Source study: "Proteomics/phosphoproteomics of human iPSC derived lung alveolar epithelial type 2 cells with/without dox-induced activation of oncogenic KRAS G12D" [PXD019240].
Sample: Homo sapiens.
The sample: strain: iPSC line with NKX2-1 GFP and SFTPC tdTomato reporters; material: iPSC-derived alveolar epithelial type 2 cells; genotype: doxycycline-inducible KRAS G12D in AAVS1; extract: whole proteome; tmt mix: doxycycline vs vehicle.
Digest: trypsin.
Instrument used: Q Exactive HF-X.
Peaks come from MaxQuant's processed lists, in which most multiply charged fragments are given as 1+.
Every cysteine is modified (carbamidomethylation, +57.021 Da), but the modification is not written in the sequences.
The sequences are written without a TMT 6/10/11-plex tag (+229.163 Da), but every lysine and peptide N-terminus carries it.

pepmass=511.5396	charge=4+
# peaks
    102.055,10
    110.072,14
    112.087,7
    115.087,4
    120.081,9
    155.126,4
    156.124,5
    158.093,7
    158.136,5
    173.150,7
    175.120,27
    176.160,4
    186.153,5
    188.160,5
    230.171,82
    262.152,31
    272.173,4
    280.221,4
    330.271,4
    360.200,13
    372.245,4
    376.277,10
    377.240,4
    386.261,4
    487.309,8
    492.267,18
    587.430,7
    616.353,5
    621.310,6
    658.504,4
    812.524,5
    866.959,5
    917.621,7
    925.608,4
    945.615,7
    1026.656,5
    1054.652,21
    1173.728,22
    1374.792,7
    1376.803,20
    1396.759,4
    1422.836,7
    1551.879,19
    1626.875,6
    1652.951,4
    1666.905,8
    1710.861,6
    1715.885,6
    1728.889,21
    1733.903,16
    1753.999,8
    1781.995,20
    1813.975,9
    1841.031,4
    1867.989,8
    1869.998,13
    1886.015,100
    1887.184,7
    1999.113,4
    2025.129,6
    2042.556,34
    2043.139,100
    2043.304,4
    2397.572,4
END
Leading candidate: FDESEKTKESR - very strong
PTMs: only the fixed ones
Formula: C80[13C]12H150N19[15N]3O29
Calculated monoisotopic mass: 2042.1253 Da
Mass error: +2.0 ppm
Share of listed intensity explained: 44%
Cleavages seen: 6 of 10
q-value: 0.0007
Protein: Endoplasmin (HSP90B1, P14625)
Location: 598-608
Order not fixed by the main ion series: S4-K8
Assignments: 175.120 (y1 +R), 262.152 (y2 +S), 1422.836 (y8), 1551.879 (y9 +E), 1666.905 (y10 +D), 377.240 (b1 +F), 492.267 (b2 +D), 621.310 (b3 +E), 1652.951 (b8), 1781.995 (b9 +E), 158.093 (y1-NH3), 1753.999 (a9), 2043.139 (prec), 102.055 (imm(E)), 112.087 (imm(R-NH3)), 120.081 (imm(F)), 230.171 (cleaved tag)